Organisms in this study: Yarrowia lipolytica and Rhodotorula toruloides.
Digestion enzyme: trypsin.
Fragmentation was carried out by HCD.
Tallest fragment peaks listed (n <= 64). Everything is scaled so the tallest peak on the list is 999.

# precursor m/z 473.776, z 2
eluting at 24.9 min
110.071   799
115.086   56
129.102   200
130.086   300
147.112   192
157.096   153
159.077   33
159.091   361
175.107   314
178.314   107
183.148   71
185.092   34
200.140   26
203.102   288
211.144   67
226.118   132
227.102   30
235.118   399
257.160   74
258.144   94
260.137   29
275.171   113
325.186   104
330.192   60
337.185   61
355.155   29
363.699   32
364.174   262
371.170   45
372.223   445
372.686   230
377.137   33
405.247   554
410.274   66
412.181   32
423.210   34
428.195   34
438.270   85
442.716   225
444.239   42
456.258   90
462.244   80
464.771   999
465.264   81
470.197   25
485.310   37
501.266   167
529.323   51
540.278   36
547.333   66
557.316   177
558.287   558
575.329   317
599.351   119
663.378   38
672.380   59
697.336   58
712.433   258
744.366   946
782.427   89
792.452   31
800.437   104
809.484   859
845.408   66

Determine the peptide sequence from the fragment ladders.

Precursor neutral mass is 945.537 Da (m/z 473.776, charge state 2+).

From a start of water plus a proton (19.018), the y ions read from the C-terminal end:
y1 147.112: +128.094 = K
y2 275.171: +128.059 = Q
y3 372.223: +97.052 = P
y4 485.310: +113.087 = L/I
y5 599.351: +114.041 = N
y6 712.433: +113.082 = L/I
y7 809.484: +97.051 = P
Step from the final y ion to the whole peptide (MH+): 137.06 = H

The b ions, taken from the N-terminus, build up from a proton (1.007):
b2 235.118: +234.111 = tentatively A + Y, or F + S, or H + P, order unknown
b4 462.244: +227.126 = tentatively A + R, or L/I + N, or Q + V, order unknown
b5 575.329: +113.085 = L/I
b6 672.380: +97.051 = P
b7 800.437: +128.057 = Q
Taking water and the last b ion from MH+ leaves 128.10 = K

Peptide match HPLNIPQK; calc. mass 945.540 Da. Caveat: nothing in these steps tells L from I.

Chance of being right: 0.99
Matched peaks:
m/z 464.77: p-18(2+)
m/z 809.48: y7
m/z 110.07: immonium H
m/z 405.25: y7(2+)
m/z 372.22: y3
m/z 235.12: b2
m/z 575.33: b5
m/z 130.09: y1-17
m/z 712.43: y6
m/z 129.10: y1-18
m/z 147.11: y1
m/z 557.32: b5-18
m/z 226.12: int. PQ
m/z 599.35: y5
m/z 275.17: y2
m/z 325.19: int. PLN
m/z 800.44: b7
m/z 258.14: y2-17
m/z 782.43: b7-18
m/z 438.27: int. PLNI
m/z 465.26: p-17(2+)
m/z 462.24: b4
m/z 257.16: y2-18
m/z 183.15: int. PL-28
m/z 211.14: int. PL
m/z 547.33: a5
m/z 330.19: b3-18
m/z 672.38: b6
m/z 444.24: b4-18
m/z 663.38: int. PLNIPQ
m/z 485.31: y4
m/z 792.45: y7-17
Apparently also in the isolation window: TTWGPEQK (2+), giving b2 203.10, y4 501.27, y5 558.29, y6 744.37, y7 845.41